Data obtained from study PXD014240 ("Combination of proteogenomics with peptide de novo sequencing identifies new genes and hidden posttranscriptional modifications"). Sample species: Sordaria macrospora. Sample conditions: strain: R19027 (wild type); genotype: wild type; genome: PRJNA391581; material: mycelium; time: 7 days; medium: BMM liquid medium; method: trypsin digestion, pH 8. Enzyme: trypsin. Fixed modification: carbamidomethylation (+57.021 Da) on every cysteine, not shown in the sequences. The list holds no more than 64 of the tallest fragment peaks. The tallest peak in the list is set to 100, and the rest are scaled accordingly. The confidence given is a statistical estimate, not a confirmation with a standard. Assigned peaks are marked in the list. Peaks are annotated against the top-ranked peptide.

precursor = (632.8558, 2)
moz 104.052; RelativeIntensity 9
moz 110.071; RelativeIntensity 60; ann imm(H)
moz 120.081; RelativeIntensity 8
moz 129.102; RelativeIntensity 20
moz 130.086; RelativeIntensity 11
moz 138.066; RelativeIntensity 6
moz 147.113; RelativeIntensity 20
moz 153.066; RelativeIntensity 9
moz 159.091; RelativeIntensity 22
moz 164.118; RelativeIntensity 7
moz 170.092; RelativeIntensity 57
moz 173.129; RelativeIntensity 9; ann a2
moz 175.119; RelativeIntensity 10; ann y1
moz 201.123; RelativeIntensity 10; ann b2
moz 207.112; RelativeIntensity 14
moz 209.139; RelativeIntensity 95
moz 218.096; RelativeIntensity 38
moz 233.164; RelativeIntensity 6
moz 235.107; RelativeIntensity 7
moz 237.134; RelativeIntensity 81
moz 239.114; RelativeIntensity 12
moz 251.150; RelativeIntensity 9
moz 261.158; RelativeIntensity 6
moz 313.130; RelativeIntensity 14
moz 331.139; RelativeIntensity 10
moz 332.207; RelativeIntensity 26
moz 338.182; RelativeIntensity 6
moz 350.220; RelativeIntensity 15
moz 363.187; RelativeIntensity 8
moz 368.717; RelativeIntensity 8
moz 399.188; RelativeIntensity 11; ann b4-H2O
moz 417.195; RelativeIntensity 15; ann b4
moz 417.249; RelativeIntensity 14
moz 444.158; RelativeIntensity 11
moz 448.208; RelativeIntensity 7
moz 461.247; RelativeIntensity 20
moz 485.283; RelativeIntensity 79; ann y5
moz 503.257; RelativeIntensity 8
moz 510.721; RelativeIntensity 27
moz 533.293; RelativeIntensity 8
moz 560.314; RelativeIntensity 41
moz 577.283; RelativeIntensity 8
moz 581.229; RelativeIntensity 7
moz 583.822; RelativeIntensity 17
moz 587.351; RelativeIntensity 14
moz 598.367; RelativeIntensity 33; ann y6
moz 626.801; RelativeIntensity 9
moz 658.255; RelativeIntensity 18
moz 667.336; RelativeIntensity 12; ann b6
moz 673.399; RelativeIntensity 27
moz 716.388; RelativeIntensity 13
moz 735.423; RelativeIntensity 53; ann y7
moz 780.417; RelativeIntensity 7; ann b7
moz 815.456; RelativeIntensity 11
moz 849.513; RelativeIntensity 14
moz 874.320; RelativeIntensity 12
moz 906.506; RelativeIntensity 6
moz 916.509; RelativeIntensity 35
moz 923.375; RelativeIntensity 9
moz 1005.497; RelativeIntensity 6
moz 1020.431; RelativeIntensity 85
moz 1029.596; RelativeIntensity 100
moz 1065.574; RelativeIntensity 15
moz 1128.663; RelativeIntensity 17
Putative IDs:
1. VTDTIHIPGGVR (confident, 99%)
Mods: none | Theoretical neutral mass: 1263.6935 Da | Mass error: +2.8 ppm | Share of listed intensity explained: 22% | Backbone bonds with an ion: 6 of 11 | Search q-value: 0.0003 | Protein match: Rhamnogalacturonase A/B/Epimerase-like pectate lyase domain-containing protein (SMACR_09111, A0A8S8ZIC8) | Location: 434-445 | Protein's organism: Sordaria macrospora | Neutral mass: 1263.697 Da